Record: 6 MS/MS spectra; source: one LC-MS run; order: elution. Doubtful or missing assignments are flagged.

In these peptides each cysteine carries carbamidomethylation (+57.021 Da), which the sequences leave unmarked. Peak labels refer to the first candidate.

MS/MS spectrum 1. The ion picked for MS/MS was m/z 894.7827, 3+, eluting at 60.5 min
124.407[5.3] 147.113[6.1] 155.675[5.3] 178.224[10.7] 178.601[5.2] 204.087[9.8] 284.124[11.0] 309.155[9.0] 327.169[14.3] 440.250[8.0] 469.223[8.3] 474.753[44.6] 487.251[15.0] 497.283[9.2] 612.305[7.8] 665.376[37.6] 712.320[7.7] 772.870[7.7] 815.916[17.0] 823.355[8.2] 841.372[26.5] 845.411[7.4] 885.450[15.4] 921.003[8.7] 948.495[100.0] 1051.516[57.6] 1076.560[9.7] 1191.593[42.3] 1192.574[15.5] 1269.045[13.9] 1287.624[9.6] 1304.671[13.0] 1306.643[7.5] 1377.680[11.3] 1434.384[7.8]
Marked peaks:
497.28  y5
665.38  y7 +PA
948.50  y10 +PGE
474.75  y10++
1076.56  y12 +GA
1191.59  y13 +N[Deamidated]
1304.67  y14 +L
815.92  y17++ +PTQ
921.00  y19++ +PL
712.32  b9
841.37  b10 +E
1051.52  b12 +PL
1377.68  b15 +PTQ
1287.62  y14-NH3
823.36  b10-H2O
284.12  PGE internal
309.16  PTQ-H2O internal
327.17  PTQ internal
440.25  LPTQ internal
612.31  PTQLN[Deamidated]G internal
Top hit: GAGPTGAEAEPLPTQLN[Deamidated]GAPGEPAPAGPR as its M+1 isotope - 90%
Organism: Mus musculus

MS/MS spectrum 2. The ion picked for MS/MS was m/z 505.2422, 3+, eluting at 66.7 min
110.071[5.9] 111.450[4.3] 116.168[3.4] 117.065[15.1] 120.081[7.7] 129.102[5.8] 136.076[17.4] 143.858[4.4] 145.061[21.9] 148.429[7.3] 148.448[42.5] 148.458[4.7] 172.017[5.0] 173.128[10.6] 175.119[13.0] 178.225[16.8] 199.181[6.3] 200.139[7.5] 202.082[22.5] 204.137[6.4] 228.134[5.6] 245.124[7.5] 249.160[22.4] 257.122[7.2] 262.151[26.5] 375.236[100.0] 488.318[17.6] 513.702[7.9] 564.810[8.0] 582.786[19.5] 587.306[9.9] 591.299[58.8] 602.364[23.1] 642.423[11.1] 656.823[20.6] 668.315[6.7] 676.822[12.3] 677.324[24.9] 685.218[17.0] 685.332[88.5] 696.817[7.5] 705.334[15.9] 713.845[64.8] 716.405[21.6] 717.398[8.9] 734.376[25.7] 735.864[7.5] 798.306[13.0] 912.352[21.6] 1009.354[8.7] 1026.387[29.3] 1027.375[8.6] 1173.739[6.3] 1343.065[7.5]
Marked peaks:
175.12  y1 +R
262.15  y2 +S
375.24  y3 +I
488.32  y4 +I
602.36  y5 +N
716.41  y6 +N
591.30  y10++
656.82  y11++ +M
685.33  y12++ +G
713.85  y13++ +G
145.06  b2 +SG
202.08  b3 +G
685.22  b7
798.31  b8 +L
912.35  b9 +N
1026.39  b10 +N
245.12  y2-NH3
582.79  y10-NH3++
676.82  y12-NH3++
705.33  y13-NH3++
1009.35  b10-NH3
117.07  a2
200.14  LN-CO internal
228.13  LN internal
Top hit: SGGMSNELNNIISR, carrying a sodium ion in place of a proton (+21.982 Da) at an undetermined site - 90%
Organism: Mus musculus

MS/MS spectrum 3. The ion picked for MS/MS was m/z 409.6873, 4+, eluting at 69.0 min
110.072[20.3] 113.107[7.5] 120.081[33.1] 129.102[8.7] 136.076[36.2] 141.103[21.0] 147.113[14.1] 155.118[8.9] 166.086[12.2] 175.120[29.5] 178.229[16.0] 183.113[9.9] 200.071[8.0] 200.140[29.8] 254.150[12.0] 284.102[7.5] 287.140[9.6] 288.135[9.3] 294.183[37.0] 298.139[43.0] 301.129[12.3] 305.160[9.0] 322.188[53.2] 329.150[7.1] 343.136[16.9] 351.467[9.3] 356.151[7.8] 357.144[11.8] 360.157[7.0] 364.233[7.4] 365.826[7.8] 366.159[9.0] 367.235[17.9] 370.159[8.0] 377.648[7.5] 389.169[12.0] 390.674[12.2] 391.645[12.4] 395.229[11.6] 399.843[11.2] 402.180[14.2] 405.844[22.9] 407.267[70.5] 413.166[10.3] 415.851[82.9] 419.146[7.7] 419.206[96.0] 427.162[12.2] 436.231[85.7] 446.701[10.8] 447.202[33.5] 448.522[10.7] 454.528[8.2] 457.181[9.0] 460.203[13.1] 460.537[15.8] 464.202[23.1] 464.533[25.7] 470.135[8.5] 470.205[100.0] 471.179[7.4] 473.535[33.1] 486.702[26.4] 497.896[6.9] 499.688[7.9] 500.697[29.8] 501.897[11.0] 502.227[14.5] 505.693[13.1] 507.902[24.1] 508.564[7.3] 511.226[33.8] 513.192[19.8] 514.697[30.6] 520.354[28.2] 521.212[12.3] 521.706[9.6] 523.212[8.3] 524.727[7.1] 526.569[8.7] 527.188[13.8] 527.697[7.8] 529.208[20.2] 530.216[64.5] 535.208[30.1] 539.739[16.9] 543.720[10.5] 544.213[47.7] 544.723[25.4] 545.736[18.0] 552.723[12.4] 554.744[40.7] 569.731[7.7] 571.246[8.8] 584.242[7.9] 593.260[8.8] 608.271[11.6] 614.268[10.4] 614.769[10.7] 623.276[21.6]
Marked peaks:
175.12  y1 +R
322.19  y2 +F
436.23  y3 +N
511.23  y8++
554.74  y9++ +S
623.28  y10++ +H
415.85  y10+++
470.21  y11+++ +Y
507.90  y12+++ +L
391.65  b6++
427.16  b7++ +A
500.70  b8++ +F
544.21  b9++ +S
305.16  y2-NH3
419.21  y3-NH3
545.74  y9-H2O++
614.27  y10-H2O++
535.21  b9-H2O++
200.14  a2
301.13  YH internal
110.07  imm H
120.08  imm F
136.08  imm Y
614.77  y10-H2O++ M+1
Top hit: NLYHSEAFSINFR with a calcium ion in place of two protons (+37.947 Da); the site is not settled - 90%
Organism: Bos taurus

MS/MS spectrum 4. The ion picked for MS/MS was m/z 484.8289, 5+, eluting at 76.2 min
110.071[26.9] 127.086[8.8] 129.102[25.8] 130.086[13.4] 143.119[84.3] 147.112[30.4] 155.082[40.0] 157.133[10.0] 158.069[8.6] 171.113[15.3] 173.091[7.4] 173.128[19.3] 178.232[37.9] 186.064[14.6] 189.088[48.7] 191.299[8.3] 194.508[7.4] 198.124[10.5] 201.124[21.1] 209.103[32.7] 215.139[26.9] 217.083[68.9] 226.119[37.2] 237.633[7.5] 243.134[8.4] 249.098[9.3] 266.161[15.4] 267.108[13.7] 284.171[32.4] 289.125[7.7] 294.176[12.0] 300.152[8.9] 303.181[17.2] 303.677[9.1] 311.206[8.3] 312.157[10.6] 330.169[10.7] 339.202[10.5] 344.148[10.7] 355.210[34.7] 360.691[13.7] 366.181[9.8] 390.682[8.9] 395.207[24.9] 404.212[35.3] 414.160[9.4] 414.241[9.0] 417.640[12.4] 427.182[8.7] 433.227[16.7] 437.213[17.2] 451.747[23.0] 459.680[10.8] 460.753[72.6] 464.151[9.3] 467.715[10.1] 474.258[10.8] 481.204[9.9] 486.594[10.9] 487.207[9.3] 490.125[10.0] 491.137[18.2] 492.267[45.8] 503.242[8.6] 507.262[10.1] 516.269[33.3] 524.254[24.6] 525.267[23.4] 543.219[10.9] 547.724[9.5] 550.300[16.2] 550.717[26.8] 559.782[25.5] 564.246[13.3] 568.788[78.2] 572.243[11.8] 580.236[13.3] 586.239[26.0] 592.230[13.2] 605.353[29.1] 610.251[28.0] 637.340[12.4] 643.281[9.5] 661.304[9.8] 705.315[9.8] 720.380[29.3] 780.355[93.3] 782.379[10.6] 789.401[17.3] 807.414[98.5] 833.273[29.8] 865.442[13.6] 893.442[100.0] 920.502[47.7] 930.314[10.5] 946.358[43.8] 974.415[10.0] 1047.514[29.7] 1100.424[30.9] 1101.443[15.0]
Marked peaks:
147.11  y1 +K
284.17  y2 +H
355.21  y3 +A
492.27  y4 +H
605.35  y5 +L
303.18  y5++
720.38  y6 +D
360.69  y6++
807.41  y7 +S
404.21  y7++
920.50  y8 +L
460.75  y8++
525.27  y9++ +E
568.79  y10++ +S
171.11  b2 +AV
300.15  b3 +E
437.21  b4 +H
550.30  b5 +L
833.27  b7 +D[Cation:Fe]D
946.36  b8 +L
1100.42  b10 +PG
550.72  b10++
586.24  b11++ +A
129.10  y1-H2O
130.09  y1-NH3
266.16  y2-H2O
474.26  y4-H2O
789.40  y7-H2O
395.21  y7-H2O++
451.75  y8-H2O++
516.27  y9-H2O++
559.78  y10-H2O++
143.12  a2
127.09  PG-CO internal
155.08  PG internal
173.13  LS-CO internal
189.09  SE-CO internal
201.12  LS internal
209.10  HA internal
215.14  EL-CO internal
217.08  SE internal
226.12  PGA internal
243.13  EL internal
249.10  EH-H2O internal
267.11  EH internal
312.16  LSE-H2O internal
330.17  LSE internal
339.20  LPGA internal
366.18  VEH internal
110.07  imm H
Top hit: AVEHLDDLPGALSELSDLHAHK with an iron(III) ion in place of three protons (+52.911 Da) (unlocalised) - 90%
Organism: Bos taurus

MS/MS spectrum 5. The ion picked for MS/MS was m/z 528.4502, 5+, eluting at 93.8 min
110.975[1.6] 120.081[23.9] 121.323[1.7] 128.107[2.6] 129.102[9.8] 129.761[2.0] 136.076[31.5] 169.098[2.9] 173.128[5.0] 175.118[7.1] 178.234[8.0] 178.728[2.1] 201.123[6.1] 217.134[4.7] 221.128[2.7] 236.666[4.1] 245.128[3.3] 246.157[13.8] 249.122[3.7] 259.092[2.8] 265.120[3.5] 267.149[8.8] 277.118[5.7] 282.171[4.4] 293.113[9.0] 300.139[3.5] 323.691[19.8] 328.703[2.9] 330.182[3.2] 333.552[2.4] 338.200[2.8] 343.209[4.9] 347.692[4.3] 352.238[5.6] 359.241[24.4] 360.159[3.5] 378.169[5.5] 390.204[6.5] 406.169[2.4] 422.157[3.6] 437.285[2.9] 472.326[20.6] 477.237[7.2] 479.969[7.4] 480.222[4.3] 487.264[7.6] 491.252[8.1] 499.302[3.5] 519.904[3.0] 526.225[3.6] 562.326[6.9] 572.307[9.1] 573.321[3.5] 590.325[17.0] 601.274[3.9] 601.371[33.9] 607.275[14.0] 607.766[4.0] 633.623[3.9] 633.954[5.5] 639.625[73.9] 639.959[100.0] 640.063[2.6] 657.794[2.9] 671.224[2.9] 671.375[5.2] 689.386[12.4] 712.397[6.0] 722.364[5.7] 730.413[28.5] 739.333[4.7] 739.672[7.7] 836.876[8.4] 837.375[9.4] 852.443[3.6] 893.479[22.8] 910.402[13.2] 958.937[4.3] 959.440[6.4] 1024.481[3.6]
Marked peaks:
175.12  y1 +R
246.16  y2 +A
343.21  y3 +P
487.26  y5 +GS
526.23  y10++
607.77  y11++ +Y
836.88  y15++
910.40  y16++ +F
958.94  y17++ +P
722.36  b6
573.32  b5-H2O
267.15  a2
120.08  imm F
136.08  imm Y
837.38  y15++ M+1
959.44  y17++ M+1
Top hit: FFKPAMPFDLMVYVTNPDGSPAR + a calcium ion in place of two protons (+37.947 Da) (site open) - 40%

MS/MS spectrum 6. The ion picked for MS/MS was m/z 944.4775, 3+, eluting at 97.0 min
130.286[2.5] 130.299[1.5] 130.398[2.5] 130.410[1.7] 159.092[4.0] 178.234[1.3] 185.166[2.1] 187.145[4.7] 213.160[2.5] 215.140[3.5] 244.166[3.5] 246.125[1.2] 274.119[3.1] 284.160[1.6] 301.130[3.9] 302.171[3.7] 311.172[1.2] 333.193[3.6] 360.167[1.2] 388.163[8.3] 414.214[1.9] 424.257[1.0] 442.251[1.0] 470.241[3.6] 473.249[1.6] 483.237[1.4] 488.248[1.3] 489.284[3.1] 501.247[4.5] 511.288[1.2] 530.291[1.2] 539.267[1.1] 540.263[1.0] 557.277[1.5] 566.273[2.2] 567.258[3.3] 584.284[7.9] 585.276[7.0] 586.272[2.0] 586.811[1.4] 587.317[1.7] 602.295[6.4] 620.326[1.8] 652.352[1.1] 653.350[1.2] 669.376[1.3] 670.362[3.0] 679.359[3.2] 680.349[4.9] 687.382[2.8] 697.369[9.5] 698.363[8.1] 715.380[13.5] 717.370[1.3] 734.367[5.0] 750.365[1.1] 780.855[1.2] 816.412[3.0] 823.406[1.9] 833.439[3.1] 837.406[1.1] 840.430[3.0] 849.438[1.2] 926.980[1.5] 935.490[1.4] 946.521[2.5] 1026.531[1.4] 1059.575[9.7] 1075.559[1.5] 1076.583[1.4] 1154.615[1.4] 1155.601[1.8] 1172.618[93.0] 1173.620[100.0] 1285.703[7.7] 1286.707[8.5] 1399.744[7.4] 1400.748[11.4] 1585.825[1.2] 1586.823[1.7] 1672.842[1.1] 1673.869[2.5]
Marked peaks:
244.17  y2 +PK
750.37  y6
849.44  y7 +V
1059.58  y9 +PL
530.29  y9++
213.16  b2 +IV
780.86  b13++
473.25  y8-NH3++
185.17  a2
Top hit: IVLLDESFHPLNELVPLVYVEDPK with an iron(III) ion in place of three protons (+52.911 Da); the site is not settled - 40%

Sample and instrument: The specimen is from Mus musculus. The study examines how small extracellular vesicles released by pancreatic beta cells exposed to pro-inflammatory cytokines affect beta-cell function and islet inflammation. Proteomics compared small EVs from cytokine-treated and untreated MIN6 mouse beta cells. Experimental condition: strain: MIN6; material: small extracellular vesicles from beta cells. Digestion protease: trypsin. Acquisition: HCD on Orbitrap Fusion Lumos.